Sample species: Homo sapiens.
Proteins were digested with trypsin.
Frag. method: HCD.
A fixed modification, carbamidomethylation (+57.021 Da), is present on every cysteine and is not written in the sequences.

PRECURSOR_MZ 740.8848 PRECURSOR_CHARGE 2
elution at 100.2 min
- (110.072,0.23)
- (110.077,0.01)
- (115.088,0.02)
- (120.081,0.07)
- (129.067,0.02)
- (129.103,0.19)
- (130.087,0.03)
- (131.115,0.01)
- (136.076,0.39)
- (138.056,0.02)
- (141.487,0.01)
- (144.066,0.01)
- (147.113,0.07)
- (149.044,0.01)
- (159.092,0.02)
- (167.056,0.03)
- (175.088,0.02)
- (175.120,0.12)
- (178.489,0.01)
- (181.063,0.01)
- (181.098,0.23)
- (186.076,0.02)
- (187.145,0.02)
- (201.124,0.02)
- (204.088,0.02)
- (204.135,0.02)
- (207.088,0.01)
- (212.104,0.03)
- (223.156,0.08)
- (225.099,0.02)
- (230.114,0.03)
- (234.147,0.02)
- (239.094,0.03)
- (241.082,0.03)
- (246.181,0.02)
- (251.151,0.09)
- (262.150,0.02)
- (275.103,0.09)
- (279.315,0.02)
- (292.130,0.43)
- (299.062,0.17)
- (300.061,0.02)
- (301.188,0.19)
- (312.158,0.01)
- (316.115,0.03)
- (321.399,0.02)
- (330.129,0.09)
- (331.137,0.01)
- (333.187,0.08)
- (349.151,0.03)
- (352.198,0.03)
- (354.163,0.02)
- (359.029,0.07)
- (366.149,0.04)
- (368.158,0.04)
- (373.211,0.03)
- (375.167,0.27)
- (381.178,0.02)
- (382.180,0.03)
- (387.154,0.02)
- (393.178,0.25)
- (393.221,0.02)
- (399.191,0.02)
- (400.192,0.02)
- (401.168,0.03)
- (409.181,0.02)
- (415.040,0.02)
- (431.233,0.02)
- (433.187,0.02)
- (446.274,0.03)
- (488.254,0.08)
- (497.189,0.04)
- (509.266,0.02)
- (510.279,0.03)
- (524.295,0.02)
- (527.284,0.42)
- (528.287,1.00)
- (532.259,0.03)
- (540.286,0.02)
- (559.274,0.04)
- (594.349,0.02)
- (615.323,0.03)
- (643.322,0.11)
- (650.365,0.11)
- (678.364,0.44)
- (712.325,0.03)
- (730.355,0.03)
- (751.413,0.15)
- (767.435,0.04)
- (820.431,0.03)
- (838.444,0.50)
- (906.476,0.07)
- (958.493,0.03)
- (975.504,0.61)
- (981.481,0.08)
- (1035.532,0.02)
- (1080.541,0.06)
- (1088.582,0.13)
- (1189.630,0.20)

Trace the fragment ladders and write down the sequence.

The precursor at m/z 740.8848 with charge 2+ has a neutral mass of 1479.755 Da.

For the y series, read from the C-terminus and start from water plus a proton (19.018):
y1 175.120: +156.102 = R
y2 262.150: +87.030 = S
y3 333.187: +71.037 = A
y4 446.274: +113.087 = L/I
y6 650.365: +204.091 = tentatively F + G, order unknown
y7 751.413: +101.048 = T
y8 838.444: +87.031 = S
y9 975.504: +137.060 = H
y10 1088.582: +113.078 = L/I
y11 1189.630: +101.048 = T
Mass difference, last y ion to MH+: 291.13 = tentatively Q + Y, order unknown

The b-ion series, read from the N-terminus, with a start of 1.007 (one proton):
b2 292.130: +291.123 = tentatively Q + Y, order unknown
b3 393.178: +101.048 = T
b5 643.322: +250.144 = tentatively H + L/I, order unknown
b6 730.355: +87.033 = S

These steps get as far as <gap 291.123>TLHST<gap 204.091>LASR, leaving the gaps open. L is written for L/I.

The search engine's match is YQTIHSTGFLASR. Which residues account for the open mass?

YQ weighs 291.122, for the gap of 291.123.
GF weighs 204.090, for the gap of 204.091.
The whole peptide comes to 1479.747 Da, against 1479.755 measured.

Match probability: 0.99
Explained peaks: 110.072 [H immonium] | 120.081 [F immonium] | 136.076 [Y immonium] | 175.120 [y1] | 207.088 [int(HS-H2O)] | 212.104 [int(QT-H2O)] | 223.156 [int(IH-CO)] | 225.099 [int(HS)] | 230.114 [int(QT)] | 251.151 [int(IH)] | 262.150 [y2] | 275.103 [b2-NH3] | 292.130 [b2] | 333.187 [y3] | 352.198 [int(TIH)] | 375.167 [b3-H2O] | 393.178 [b3] | 446.274 [y4] | 488.254 [y9(2+)] | 615.323 [a5] | 643.322 [b5] | 650.365 [y6] | 730.355 [b6] | 751.413 [y7] | 820.431 [y8-H2O] | 838.444 [y8] | 975.504 [y9] | 1088.582 [y10] | 1189.630 [y11]